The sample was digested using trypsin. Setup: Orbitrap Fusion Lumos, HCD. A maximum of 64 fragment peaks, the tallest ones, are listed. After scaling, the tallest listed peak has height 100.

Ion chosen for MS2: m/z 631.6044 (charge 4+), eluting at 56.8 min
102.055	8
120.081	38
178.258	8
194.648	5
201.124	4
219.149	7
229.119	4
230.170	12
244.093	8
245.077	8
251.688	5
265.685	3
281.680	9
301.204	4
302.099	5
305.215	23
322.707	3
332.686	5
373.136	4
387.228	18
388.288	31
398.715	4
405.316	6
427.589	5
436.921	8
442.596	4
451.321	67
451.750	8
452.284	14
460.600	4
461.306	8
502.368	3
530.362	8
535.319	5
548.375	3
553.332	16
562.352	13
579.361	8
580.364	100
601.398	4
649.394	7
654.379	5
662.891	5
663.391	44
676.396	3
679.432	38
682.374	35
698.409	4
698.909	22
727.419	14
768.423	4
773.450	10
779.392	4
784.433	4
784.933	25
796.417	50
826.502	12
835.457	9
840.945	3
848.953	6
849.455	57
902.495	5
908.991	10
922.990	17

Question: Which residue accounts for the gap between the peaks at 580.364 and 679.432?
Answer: Difference 99.068, in line with valine (V) (residue mass 99.068).

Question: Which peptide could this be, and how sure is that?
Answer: [TMTpro]-FTENPK[TMTpro]AGDEFVEK[TMTpro]
Certainty: 99%

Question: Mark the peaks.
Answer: immonium E at 102.055, immonium F at 120.081, int VE-28 at 201.124, int VE at 229.119, int EN at 244.093, int DE at 245.077, y2-18^2 at 281.680, int GDE at 302.099, whole tag at 305.215, int AGDE at 373.136, y1 at 451.321, b1 at 452.284, int PK[TMTpro]-28 at 502.368, int PK[TMTpro] at 530.362, b2-18 at 535.319, b2 at 553.332, y2-18 at 562.352, y2 at 580.364, int PK[TMTpro]A at 601.398, a3 at 654.379, b6^2 at 663.391, int K[TMTpro]AGD at 676.396, y3 at 679.432, b3 at 682.374, b7^2 at 698.909, b8^2 at 727.419, a4 at 768.423, int ENPK[TMTpro] at 773.450, b4-17 at 779.392, b9^2 at 784.933, b4 at 796.417, y4 at 826.502, b10-17^2 at 840.945, b10^2 at 849.455, int PK[TMTpro]AGDE at 902.495, b11^2 at 922.990

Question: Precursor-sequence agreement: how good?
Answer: Expected m/z 631.6032; deviation +1.8 ppm.

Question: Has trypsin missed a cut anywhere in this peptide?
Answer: 1 missed: after K6.

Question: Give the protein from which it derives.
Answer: Hydroxyacyl-coenzyme A dehydrogenase, mitochondrial (Hadh, Q61425), residues 82 to 95.